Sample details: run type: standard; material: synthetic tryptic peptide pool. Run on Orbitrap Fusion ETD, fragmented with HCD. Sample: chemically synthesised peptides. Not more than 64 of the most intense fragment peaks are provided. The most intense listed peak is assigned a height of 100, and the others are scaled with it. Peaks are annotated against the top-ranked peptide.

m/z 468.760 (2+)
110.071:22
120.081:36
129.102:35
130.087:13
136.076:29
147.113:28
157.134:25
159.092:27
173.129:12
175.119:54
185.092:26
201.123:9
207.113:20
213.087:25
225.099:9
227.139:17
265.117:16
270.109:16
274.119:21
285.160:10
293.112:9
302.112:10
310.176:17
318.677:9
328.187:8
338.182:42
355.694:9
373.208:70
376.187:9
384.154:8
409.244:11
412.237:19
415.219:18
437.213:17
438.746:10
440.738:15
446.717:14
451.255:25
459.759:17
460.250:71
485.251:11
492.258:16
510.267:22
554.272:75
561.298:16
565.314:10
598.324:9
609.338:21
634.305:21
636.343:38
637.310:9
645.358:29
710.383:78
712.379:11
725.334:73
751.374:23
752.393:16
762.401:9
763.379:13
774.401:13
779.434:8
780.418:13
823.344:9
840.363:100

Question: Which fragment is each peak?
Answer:
mz,ion
110.071,immonium H
129.102,y(1)-18
130.087,y(1)-17
147.113,y(1)
227.139,b(2)
310.176,b(3)-18
328.187,b(3)
338.182,internal-TVH
355.694,y(6)^2+
373.208,y(3)
409.244,b(4)-18
412.237,y(7)^2+
459.759,prec-18^2+
460.250,prec-17^2+
492.258,y(4)-18
510.267,y(4)
609.338,y(5)
710.383,y(6)

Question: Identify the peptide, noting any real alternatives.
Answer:
1. [+42.0106]-AITVHPEK | 85%

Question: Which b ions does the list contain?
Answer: b2 and b3.

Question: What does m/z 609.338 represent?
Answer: The annotation at m/z 609.338 is y(5), which stands for the last 5 residues (VHPEK), charge 1+.

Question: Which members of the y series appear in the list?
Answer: y1, y3, y4, y5, y6 and y7.